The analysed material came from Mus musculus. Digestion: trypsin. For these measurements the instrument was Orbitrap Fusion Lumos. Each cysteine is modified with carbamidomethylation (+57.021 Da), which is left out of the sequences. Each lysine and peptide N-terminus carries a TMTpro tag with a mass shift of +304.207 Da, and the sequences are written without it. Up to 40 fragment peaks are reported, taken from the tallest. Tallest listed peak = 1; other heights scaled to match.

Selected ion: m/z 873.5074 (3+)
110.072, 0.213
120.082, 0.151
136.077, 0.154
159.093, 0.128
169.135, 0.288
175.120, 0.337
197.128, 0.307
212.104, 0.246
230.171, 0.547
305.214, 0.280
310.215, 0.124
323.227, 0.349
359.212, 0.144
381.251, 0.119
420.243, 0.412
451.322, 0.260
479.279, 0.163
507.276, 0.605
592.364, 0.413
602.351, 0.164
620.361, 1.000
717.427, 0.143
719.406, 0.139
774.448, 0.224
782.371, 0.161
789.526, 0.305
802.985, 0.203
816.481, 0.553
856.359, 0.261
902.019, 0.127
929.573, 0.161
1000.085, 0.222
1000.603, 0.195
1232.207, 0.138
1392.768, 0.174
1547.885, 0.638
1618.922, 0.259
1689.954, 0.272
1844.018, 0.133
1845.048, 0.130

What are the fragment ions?
y1 451.32; y4 789.53; y10 1547.89; y10^2 774.45; y11 1618.92; y12 1689.95; y13^2 902.02; y15^2 1000.09; b1 420.24; b2 507.28; b3 620.36; b4 717.43; b5 816.48; b6 929.57; b7 1000.60; b3-18 602.35; a2 479.28; a3 592.36; int PV-28 169.14; int PV 197.13; int LPV 310.22; int PVIA 381.25; Imm-W 159.09; tag ion 305.21

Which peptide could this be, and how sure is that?
DSLPVIAAPSMWTRPQIK
Certainty: confident, 99%

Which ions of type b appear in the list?
b1, b2, b3, b4, b5, b6 and b7.

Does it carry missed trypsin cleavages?
The peptide contains none.